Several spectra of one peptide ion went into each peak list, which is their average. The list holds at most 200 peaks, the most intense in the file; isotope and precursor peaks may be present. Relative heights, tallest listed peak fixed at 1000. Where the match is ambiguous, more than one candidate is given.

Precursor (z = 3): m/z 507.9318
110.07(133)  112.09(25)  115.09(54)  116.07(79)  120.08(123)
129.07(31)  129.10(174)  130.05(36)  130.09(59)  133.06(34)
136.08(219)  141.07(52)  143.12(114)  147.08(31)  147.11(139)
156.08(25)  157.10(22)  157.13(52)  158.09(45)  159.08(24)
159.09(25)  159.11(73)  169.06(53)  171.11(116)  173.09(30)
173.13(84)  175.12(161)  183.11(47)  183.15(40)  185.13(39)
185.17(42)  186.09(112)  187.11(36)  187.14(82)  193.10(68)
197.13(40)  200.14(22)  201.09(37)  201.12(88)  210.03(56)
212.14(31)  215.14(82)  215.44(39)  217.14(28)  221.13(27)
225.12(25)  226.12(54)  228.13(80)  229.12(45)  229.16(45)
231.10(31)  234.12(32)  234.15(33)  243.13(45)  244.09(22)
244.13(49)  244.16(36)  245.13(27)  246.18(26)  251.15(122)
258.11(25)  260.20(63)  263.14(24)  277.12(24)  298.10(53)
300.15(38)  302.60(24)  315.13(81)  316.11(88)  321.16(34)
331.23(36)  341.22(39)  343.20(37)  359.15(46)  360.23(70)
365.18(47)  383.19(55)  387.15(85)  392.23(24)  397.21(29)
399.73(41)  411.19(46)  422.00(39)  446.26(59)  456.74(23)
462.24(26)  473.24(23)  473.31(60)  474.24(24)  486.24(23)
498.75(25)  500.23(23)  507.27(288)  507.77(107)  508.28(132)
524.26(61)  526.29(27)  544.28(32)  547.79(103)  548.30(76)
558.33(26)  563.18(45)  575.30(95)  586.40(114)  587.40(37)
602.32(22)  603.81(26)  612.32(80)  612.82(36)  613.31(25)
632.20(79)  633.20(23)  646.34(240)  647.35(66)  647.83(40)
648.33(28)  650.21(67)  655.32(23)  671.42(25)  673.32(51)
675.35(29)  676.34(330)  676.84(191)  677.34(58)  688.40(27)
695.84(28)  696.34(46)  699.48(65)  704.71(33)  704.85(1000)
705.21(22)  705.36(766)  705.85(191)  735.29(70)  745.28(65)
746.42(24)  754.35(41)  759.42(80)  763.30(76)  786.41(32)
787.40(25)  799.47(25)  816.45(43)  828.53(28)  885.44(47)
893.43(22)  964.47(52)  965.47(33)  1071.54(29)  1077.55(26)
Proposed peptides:
  LGGAEIARTEWYR - 99%
Molecular formula: C68H104N20O20; Bond coverage: 7 of 12; Protein match: Small ribosomal subunit protein uS3 (rpsC, P0A7V3); Location: 157-169; Organism: Escherichia coli; Order not shown by the fragments: A4-E5, I6-R8, T9-E10, W11-Y12
Peak identities: y1 at 175.12, y3 at 524.26, y5 at 754.35, y8++ at 547.79, y10++ at 647.83, y11++ at 676.34, y12++ at 704.85, b2 at 171.11, b3 at 228.13, y1-NH3 at 158.09, y2-NH3 at 321.16, y6-NH3 at 893.43, y7-NH3 at 964.47, y8-NH3 at 1077.55, y9-NH3++ at 603.81, y12-H2O++ at 695.84, y12-NH3++ at 696.34, a2 at 143.12, a3 at 200.14, int GGA at 186.09, int GAE at 258.11, int GGAE at 315.13, imm. R-NH3 at 112.09, imm. Y at 136.08, imm. W at 159.09, y8++ isotope at 548.30, y10++ isotope at 648.33, y11++ isotope at 676.84, y11++ 2nd isotope at 677.34, y12++ isotope at 705.36, y12++ 2nd isotope at 705.85, y7-NH3 isotope at 965.47

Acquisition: This one is from Escherichia coli. Acquired with HCD fragmentation.